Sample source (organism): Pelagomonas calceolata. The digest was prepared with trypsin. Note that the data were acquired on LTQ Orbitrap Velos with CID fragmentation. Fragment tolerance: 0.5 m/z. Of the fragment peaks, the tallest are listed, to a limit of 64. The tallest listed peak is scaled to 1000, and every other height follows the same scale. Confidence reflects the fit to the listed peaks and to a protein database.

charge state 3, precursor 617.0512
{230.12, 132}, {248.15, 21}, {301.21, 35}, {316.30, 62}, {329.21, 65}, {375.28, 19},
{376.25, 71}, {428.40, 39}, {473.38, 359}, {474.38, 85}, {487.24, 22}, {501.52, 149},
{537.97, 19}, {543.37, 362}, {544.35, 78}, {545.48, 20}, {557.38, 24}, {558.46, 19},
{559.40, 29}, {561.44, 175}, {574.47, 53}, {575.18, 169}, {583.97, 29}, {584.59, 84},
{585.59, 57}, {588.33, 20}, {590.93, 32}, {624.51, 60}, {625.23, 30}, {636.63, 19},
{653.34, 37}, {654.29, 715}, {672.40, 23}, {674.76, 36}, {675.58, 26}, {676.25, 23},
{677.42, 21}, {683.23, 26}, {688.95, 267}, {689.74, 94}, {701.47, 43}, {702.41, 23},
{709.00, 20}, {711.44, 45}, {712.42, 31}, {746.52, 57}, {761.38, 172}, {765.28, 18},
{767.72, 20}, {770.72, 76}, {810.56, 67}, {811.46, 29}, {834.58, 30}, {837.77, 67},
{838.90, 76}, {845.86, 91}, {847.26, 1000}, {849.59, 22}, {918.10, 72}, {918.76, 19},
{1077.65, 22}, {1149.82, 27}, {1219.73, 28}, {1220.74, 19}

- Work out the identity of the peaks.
  654.29 y7 2+
543.37 b3
473.38 y2
688.95 b8 2+
761.38 y9 2+
575.18 b6 2+
501.52 b5 2+
474.38 y2 iso1
544.35 b3 iso1
376.25 y1
329.21 b1
624.51 b7 2+
711.44 y8 2+
701.47 y4
428.40 b2
301.21 a1
702.41 y4 iso1

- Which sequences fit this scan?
  (tmt)-VVDTK(tmt)FVEPK(tmt), probability 0.99